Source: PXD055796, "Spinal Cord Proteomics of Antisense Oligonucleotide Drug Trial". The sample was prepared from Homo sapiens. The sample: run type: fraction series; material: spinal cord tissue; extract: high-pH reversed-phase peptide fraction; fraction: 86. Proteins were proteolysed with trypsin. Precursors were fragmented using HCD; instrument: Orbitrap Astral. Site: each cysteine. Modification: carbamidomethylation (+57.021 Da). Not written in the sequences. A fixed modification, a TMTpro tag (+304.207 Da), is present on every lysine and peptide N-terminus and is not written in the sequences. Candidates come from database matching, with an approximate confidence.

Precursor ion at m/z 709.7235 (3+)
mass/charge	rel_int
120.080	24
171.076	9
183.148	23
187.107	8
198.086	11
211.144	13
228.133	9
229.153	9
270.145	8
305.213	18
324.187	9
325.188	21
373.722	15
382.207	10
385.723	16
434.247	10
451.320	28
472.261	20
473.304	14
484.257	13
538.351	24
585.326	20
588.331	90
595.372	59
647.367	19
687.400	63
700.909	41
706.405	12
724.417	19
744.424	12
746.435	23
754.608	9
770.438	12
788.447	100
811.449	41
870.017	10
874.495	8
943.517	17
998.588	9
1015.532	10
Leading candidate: PADVTPLNGFSEGSK - very high, 99%
PTMs: only the fixed ones
Molecular formula: C82[13C]14H153N19[15N]4O30
Theoretical neutral mass: 2126.1505 Da
Bond coverage: 11 of 14
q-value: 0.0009
Species: Homo sapiens
Matched peaks:
  788.447 b5
  588.331 b3
  687.400 b4
  595.372 y3
  811.449 y5
  451.320 y1
  120.080 imm F
  538.351 y2
  183.148 int(PL-CO)
  325.188 int(PLN)
  724.417 y4
  305.213 intact tag
  473.304 b2
  211.144 int(PL)
  770.438 b5-H2O
  706.405 y4-H2O
  1015.532 y7
  382.207 int(PLNG)
  228.133 int(LN)
  998.588 b7